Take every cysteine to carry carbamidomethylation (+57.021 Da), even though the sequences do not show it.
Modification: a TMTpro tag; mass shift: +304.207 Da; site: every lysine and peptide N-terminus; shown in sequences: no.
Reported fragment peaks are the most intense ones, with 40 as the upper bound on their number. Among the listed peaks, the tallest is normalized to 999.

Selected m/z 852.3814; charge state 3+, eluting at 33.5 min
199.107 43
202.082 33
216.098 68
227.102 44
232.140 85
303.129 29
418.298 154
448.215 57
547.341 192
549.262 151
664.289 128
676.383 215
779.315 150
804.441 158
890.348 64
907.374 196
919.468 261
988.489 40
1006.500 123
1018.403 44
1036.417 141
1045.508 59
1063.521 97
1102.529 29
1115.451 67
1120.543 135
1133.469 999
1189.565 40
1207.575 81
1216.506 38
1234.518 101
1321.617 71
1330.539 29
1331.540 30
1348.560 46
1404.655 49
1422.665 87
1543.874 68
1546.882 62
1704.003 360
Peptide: LEEQDSGGSNTPEQDDTSEGR - very strong, 99%
Modified residues: only the fixed ones | Formula: C94[13C]7H160N28[15N]2O47 | Monoisotopic mass: 2554.1228 Da | Share of listed intensity explained: 90% | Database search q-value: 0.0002 | Residues whose order the peaks leave open: S18-E19, G20-R21
Explained peaks: [(1133.469, "y10"), (919.468, "b5"), (676.383, "b3"), (907.374, "y8"), (547.341, "b2"), (804.441, "b4"), (418.298, "b1"), (549.262, "y5"), (779.315, "y7"), (1036.417, "y9"), (1120.543, "b8"), (664.289, "y6"), (1006.500, "b6"), (1234.518, "y11"), (1063.521, "b7"), (1422.665, "b11"), (232.140, "y2"), (1207.575, "b9"), (1321.617, "b10"), (216.098, "y4-NH3++"), (1115.451, "y10-H2O"), (890.348, "y8-NH3"), (1045.508, "b7-H2O"), (448.215, "y4"), (1404.655, "b11-H2O"), (1348.560, "y12"), (1018.403, "y9-H2O"), (227.102, "int. PE"), (199.107, "int. TP"), (988.489, "b6-H2O"), (1189.565, "b9-H2O"), (1216.506, "y11-H2O"), (202.082, "int. SN"), (1331.540, "y12-NH3"), (1330.539, "y12-H2O"), (1102.529, "b8-H2O"), (303.129, "int. SNT")]

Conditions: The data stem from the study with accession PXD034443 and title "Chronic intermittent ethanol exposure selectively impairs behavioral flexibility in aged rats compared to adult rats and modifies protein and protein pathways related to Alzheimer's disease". The sample originates from Rattus norvegicus. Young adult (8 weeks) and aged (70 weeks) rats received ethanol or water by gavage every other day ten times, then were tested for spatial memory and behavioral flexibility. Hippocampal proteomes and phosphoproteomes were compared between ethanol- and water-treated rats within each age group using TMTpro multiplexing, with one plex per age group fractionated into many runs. Experimental condition: material: hippocampus; time: aged (70 weeks old at start); tmt mix: ethanol gavage and water gavage rats; fraction: 21. Digestion: trypsin. Tandem mass spectra were obtained on Q Exactive HF.